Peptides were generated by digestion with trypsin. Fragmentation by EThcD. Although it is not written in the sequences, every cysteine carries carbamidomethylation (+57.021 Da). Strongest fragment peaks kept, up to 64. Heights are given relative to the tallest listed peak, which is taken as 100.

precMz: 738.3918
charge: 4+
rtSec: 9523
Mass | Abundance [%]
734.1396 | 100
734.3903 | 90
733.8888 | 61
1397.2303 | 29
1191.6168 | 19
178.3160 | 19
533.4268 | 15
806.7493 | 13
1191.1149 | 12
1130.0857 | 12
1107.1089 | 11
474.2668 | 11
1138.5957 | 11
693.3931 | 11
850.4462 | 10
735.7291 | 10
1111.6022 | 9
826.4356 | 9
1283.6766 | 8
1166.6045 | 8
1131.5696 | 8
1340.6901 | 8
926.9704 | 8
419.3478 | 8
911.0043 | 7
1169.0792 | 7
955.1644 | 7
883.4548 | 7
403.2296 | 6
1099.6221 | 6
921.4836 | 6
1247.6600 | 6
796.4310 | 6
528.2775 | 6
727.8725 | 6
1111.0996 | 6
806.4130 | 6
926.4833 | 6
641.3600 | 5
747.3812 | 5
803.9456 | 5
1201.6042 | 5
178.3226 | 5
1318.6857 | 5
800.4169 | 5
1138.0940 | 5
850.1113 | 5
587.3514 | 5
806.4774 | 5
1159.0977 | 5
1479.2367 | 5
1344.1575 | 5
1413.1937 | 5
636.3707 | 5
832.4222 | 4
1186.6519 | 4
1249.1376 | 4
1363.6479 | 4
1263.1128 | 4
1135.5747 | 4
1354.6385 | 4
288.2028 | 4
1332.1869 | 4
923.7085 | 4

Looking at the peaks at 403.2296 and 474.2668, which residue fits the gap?
That is a gap of 71.0372, so it matches alanine (A) (residue mass 71.0371).

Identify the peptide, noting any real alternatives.
ATVALYGLGVHSVIDHLGELGTCLADIR
Chance of being right: 0.99

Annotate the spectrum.
734.1396 precursor-NH3++++, 734.3903 precursor-NH3++++ iso1, 733.8888 precursor-H2O++++, 1397.2303 c27++, 1191.6168 c23++ iso1, 1191.1149 c23++, 1130.0857 z21++, 474.2668 y4, 1138.5957 y21++ iso1, 693.3931 c7, 850.4462 b25+++ iso1, 1111.6022 c22++ iso1, 826.4356 b24+++, 1166.6045 y22++, 1340.6901 c26++, 926.9704 z17++, 911.0043 c18++, 955.1644 z27+++, 883.4548 z16++, 403.2296 y3, 1099.6221 c11, 921.4836 z26+++, 1247.6600 c24++, 727.8725 y13++, 1111.0996 c22++, 747.3812 y6, 1138.0940 y21++, 850.1113 b25+++, 587.3514 y5, 806.4774 c8, 636.3707 c6, 1186.6519 c12, 288.2028 y2, 1332.1869 b26++